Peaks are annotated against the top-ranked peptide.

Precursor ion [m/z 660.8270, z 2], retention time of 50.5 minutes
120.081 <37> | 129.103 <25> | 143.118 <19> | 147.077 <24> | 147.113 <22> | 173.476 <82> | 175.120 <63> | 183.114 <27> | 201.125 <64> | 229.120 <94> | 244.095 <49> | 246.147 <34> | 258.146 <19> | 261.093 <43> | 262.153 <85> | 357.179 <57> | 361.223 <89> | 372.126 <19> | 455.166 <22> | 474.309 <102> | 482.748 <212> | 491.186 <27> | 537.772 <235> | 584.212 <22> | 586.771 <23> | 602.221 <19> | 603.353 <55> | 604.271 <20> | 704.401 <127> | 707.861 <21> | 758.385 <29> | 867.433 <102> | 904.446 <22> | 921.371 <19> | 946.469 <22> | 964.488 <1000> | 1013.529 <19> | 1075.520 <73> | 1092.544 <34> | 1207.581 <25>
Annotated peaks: 175.120 = y1 +R | 262.153 = y2 +S | 361.223 = y3 +V | 474.309 = y4 +I | 603.353 = y5 +E | 704.401 = y6 +T | 867.433 = y7 +M(+31.99) | 964.488 = y8 +P | 482.748 = y8^2+ | 1092.544 = y9 +Q | 1207.581 = y10 +D | 229.120 = b2 +LD | 357.179 = b3 +Q | 946.469 = y8-H2O | 1075.520 = y9-NH3 | 537.772 = y9-H2O^2+ | 201.125 = a2 | 244.095 = int(DQ) | 261.093 = int(PM(+31.99)) | 491.186 = int(PM(+31.99)TE) | 604.271 = int(PM(+31.99)TEI)
Call: LDQPM(+31.99)TEIVSR
Confidence: 0.90
Modified residues: dioxidation on M5; Monoisotopic mass: 1319.6391 Da; Precursor error: +0.3 ppm; Matched intensity: 84%; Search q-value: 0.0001; Measured neutral mass: 1319.639 Da

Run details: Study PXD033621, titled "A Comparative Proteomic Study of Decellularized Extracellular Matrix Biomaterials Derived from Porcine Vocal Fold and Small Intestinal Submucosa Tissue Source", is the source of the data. The biological source of the sample is Sus scrofa. Sample details: material: small intestinal submucosa; treatment: decellularized (commercial). Proteins were subjected to digestion with trypsin. MS/MS acquired on Orbitrap Fusion.